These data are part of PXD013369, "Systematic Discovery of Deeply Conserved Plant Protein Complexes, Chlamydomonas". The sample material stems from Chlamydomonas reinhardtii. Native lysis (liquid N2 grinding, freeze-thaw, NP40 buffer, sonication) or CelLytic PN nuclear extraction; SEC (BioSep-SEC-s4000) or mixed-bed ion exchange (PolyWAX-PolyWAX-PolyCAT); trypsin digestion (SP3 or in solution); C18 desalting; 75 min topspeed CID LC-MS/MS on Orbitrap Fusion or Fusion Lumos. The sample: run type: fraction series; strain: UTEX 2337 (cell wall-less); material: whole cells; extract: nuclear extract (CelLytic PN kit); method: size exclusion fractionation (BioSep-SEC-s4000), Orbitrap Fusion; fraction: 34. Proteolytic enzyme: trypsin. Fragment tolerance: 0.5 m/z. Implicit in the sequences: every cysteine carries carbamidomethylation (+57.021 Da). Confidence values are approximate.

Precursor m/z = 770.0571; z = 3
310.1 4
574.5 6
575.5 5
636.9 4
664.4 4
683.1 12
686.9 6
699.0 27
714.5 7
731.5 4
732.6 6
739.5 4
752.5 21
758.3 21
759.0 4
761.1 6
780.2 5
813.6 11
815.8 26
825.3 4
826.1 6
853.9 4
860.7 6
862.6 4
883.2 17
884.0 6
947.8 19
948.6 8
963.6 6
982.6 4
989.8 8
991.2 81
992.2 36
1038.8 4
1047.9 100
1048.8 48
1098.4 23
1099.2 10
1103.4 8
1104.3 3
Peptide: ITISEDDGIRGSTTMETLGALK
Estimated confidence: very strong
Elemental formula: C96H166N26O37S | Theoretical neutral mass: 2307.1628 Da | Matched intensity: 56% | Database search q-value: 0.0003 | Protein: acetyl-CoA C-acyltransferase (CHLRE_17g723650v5, A8J6J6) | Protein positions: 253-274
Peak assignments: 310.1 b(3)-H2O, 664.4 b(13)-H2O++, 683.1 y(13)++, 699.0 y(20)+++, 714.5 y(7)-NH3, 731.5 y(7), 739.5 y(14)++, 759.0 y(15)-H2O++, 825.3 y(16)++, 853.9 b(16)++, 862.6 y(8), 883.2 y(17)++, 947.8 y(18)++, 963.6 y(9), 989.8 b(19)++, 991.2 y(19)++, 1047.9 y(20)++, 1098.4 y(21)++